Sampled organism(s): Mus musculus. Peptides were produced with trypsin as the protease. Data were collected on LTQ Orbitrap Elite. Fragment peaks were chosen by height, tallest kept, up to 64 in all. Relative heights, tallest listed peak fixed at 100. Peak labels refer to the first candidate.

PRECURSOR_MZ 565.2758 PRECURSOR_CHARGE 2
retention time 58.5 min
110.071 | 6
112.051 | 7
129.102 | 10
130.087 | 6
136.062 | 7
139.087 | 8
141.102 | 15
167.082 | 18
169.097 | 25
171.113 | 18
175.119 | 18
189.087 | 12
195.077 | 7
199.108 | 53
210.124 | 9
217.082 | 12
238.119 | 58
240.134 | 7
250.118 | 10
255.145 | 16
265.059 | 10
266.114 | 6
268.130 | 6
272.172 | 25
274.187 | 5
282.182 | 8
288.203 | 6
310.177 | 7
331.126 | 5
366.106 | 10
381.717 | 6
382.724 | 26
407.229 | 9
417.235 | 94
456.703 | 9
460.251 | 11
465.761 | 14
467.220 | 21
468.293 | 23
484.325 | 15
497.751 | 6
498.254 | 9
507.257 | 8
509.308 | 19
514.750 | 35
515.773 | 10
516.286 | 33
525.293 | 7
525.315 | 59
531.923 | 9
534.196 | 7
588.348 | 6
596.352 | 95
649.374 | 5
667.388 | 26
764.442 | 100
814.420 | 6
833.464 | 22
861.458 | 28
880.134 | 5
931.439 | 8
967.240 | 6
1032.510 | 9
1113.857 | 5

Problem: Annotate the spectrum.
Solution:
ion	m/z
y1	175.119
y2	272.172
y4	468.293
y5	525.315
y6	596.352
y7	667.388
y8	764.442
y8++	382.724
y9	931.439
y10++	514.750
b2	199.108
b3	366.106
b5	534.196
y2-NH3	255.145
y9-H3PO4	833.464
y9-H3PO4++	417.235
y10-H3PO4++	465.761
b3-H3PO4	268.130
b6-H3PO4	507.257
a2	171.113
p-H3PO4++	516.286
int. PA-CO	141.102
int. PA	169.097
int. PAA	240.134
int. PS[Phospho]	265.059

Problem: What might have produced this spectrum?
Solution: {"TPS[Phospho]PAAGPVPR": "99%"}

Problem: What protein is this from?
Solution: Inactive phospholipase C-like protein 2 (Plcl2, Q8K394), residues 85 to 95.

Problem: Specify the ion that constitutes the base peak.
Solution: The peak at m/z 764.442 is y8: the last 8 residues (PAAGPVPR), charge 1+.

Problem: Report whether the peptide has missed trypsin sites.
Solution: No.

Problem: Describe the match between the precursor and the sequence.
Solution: From the calculated m/z, 565.2737, an error of +3.7 ppm follows.